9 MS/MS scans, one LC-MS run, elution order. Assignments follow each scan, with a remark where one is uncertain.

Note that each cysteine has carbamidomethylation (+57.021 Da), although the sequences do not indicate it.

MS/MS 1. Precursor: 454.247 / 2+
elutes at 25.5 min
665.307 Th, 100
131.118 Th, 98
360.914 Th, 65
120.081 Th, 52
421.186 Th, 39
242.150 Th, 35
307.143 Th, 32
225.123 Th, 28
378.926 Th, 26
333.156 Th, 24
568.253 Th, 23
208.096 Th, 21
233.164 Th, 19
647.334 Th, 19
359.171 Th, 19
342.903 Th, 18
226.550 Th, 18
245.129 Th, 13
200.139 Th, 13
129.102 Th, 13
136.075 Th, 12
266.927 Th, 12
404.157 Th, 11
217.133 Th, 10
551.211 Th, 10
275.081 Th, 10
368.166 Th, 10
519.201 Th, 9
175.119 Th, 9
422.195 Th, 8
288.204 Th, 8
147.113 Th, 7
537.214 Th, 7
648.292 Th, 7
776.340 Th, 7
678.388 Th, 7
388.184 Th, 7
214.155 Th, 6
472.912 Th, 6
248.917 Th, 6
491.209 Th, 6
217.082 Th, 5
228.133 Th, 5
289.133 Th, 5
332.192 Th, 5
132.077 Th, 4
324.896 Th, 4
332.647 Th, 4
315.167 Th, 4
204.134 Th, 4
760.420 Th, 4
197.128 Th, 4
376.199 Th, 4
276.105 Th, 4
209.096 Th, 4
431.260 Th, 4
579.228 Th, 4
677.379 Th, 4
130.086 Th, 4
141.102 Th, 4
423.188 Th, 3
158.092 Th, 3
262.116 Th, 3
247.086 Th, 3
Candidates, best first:
1) FLSEVQGK - 90%
Theoretical neutral mass: 906.4811 Da
Backbone bonds with an ion: 6 of 7
Fragment matches: {"147.113": "y1", "204.134": "y2", "332.192": "y3", "431.260": "y4", "647.334": "y6", "760.420": "y7", "129.102": "y1-H2O", "130.086": "y1-NH3", "315.167": "y3-NH3", "233.164": "a2", "120.081": "immonium F"}

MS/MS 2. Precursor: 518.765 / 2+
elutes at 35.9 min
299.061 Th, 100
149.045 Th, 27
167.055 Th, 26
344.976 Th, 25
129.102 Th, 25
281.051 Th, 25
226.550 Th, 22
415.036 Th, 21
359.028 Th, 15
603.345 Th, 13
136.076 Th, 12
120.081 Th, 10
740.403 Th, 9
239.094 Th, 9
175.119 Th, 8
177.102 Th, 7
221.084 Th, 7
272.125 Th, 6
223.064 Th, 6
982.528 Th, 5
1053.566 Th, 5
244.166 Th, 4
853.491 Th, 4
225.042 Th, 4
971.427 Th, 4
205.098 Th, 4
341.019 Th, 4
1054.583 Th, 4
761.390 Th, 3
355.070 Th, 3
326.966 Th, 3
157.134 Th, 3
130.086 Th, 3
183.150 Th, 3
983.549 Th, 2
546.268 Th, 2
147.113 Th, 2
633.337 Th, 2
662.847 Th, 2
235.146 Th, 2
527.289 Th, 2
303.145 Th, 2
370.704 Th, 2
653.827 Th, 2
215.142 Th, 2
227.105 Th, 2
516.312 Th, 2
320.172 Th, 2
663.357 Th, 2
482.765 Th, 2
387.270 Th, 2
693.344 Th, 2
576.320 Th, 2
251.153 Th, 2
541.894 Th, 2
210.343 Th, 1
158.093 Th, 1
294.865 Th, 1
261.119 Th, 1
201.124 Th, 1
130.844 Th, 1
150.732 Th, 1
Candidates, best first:
1) GFAGAGGGFAPK - 90%
Theoretical neutral mass: 1035.5138 Da
Backbone bonds with an ion: 6 of 11
Fragment matches: {"147.113": "y1", "244.166": "y2", "576.320": "y6", "633.337": "y7", "761.390": "y9", "205.098": "b2", "129.102": "y1-H2O", "130.086": "y1-NH3", "177.102": "a2", "120.081": "immonium F"}

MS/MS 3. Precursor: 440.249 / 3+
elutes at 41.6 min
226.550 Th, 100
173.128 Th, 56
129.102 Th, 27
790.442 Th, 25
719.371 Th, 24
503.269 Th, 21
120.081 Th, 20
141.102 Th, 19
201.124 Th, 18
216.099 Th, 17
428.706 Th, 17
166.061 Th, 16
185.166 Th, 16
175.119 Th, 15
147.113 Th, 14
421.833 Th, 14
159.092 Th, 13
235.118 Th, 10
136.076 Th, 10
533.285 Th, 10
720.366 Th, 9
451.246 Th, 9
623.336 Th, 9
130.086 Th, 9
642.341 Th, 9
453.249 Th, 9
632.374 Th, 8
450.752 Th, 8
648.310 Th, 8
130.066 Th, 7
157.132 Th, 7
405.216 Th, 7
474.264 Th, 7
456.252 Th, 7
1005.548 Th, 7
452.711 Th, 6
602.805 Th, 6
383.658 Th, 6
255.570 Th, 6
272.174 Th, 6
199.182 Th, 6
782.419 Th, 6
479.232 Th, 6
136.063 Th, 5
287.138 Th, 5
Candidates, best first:
1) SLISQASSELRK - 90%
Theoretical neutral mass: 1317.7252 Da
Backbone bonds with an ion: 5 of 11
Fragment matches: {"147.113": "y1", "632.374": "y5", "790.442": "y7", "1005.548": "y9", "503.269": "y9²⁺", "201.124": "b2", "129.102": "y1-H2O", "130.086": "y1-NH3", "450.752": "y8-H2O²⁺", "451.246": "y8-NH3²⁺", "173.128": "a2"}

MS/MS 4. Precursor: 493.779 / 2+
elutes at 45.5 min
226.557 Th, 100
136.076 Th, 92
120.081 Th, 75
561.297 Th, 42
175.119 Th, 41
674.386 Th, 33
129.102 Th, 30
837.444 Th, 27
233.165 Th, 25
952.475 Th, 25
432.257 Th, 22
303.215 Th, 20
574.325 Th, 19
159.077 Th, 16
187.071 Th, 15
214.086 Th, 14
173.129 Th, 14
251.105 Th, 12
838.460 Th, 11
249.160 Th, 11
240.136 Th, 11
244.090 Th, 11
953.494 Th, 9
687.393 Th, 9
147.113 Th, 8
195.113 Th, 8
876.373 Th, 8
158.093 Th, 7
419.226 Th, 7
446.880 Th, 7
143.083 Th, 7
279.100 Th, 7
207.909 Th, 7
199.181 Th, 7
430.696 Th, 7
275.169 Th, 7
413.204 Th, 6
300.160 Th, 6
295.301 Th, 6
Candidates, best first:
1) DALLAEVQK - 90%
Theoretical neutral mass: 985.5444 Da
Backbone bonds with an ion: 5 of 8
Fragment matches: {"147.113": "y1", "275.169": "y2", "574.325": "y5", "687.393": "y6", "187.071": "b2", "300.160": "b3", "129.102": "y1-H2O", "159.077": "a2"}

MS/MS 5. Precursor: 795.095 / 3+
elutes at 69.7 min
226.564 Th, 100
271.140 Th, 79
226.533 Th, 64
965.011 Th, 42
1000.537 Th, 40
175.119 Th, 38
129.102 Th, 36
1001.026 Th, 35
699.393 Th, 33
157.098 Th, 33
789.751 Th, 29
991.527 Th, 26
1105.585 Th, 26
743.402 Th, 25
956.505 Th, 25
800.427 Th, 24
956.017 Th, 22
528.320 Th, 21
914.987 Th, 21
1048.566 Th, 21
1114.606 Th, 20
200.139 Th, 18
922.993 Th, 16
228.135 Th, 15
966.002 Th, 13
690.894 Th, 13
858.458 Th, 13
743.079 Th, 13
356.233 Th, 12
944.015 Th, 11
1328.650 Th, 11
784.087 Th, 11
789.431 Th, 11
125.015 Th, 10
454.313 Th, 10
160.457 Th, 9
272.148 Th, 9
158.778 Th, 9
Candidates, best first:
1) GVNLATLDSDARDQLALEVARR - 90%
Theoretical neutral mass: 2382.2615 Da
Backbone bonds with an ion: 9 of 21
Fragment matches: {"175.119": "y1", "528.320": "y9²⁺", "699.393": "y12²⁺", "800.427": "y14²⁺", "965.011": "y17²⁺", "1000.537": "y18²⁺", "157.098": "b2", "271.140": "b3", "1328.650": "b13", "991.527": "b19²⁺", "690.894": "y12-NH3²⁺", "956.017": "y17-H2O²⁺", "956.505": "y17-NH3²⁺", "1048.566": "y19-NH3²⁺", "1105.585": "y20-NH3²⁺", "129.102": "a2", "789.431": "p-NH3³⁺", "200.139": "internal NL-CO", "228.135": "internal NL"}

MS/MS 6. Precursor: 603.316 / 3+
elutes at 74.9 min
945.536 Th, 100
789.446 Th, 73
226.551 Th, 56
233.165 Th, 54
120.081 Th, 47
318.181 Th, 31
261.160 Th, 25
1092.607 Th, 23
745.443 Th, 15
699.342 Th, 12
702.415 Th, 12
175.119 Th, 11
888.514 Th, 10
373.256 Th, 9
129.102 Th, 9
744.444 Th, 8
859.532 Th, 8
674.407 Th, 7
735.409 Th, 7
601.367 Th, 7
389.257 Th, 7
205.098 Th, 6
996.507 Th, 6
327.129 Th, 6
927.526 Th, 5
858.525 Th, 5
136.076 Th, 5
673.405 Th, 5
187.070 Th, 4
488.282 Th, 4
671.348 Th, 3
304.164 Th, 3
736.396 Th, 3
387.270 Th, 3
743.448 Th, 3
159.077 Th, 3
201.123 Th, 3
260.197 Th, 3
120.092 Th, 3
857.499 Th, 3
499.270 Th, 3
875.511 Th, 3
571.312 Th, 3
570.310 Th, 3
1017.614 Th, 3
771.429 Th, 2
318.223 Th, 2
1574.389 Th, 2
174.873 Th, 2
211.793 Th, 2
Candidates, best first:
1) RVGADAEIGGFGGVFDLK - 90%
Theoretical neutral mass: 1806.9264 Da
Backbone bonds with an ion: 6 of 17
Fragment matches: {"260.197": "y2", "735.409": "y7", "996.507": "y10", "499.270": "b5", "570.310": "b6", "699.342": "b7", "129.102": "y1-H2O", "120.081": "b2-NH3²⁺", "671.348": "a7"}
Likely interfering peptide: IFGVSTLDVVR, charge 2, m/z 603.35; its peaks: y1 175.119, b2 261.160, b3 318.181, y3 373.256, y4 488.282, y5 601.367, y6 702.415, y7 789.446, y8 888.514, y9 945.536, y10 1092.607

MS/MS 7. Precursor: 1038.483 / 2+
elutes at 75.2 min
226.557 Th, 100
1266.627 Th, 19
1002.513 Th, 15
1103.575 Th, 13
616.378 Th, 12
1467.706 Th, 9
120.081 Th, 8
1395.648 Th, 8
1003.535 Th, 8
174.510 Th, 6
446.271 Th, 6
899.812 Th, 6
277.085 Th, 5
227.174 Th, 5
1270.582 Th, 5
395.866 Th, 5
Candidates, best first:
1) VSFEM[Oxidation]AEYTGDVDGLGTLR - 90%
Theoretical neutral mass: 2074.9517 Da
Backbone bonds with an ion: 6 of 18
Fragment matches: {"446.271": "y4", "616.378": "y6", "1002.513": "y10", "1103.575": "y11", "1266.627": "y12", "1395.648": "y13", "120.081": "immonium F"}

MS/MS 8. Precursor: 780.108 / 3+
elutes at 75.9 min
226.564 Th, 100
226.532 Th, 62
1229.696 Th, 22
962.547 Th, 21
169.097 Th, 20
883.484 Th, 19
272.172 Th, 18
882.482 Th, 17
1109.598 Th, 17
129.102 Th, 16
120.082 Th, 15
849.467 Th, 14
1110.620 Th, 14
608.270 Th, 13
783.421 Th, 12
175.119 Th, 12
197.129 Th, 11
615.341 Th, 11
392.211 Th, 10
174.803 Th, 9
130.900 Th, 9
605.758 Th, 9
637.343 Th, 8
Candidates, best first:
1) M[Oxidation]RPLTPAVLNPAVLNVQYAVR - 90%
Theoretical neutral mass: 2337.2991 Da
Backbone bonds with an ion: 7 of 20
Fragment matches: {"175.119": "y1", "849.467": "y7", "962.547": "y8", "1229.696": "y11", "615.341": "b5", "783.421": "b7", "392.211": "b7²⁺", "882.482": "b8", "1109.598": "b10", "883.484": "b8 isotope"}

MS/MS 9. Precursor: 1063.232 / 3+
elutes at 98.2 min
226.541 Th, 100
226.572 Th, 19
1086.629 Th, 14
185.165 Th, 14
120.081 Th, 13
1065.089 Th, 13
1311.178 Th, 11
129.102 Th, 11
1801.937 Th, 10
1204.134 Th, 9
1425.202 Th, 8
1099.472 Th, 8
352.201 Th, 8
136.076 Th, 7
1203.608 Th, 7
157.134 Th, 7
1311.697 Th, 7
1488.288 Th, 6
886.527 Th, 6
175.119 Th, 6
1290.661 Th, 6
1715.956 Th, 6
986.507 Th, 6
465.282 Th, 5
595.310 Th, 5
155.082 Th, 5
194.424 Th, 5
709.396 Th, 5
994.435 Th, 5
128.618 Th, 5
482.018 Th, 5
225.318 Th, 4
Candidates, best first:
1) LVQNLDVDQFTLSEEELKSISALNVNLR - 60%
Fragment matches: {"175.119": "y1", "886.527": "y8", "1086.629": "y10", "1801.937": "y16", "1203.608": "y21²⁺", "1488.288": "y26²⁺", "185.165": "a2", "120.081": "immonium F"}

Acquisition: The sample was obtained from Fomitopsis pinicola. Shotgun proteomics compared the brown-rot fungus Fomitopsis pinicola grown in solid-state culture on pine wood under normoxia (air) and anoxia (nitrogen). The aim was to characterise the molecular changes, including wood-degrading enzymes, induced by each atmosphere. Protease for the digest: trypsin. Spectra from Orbitrap Exploris 480.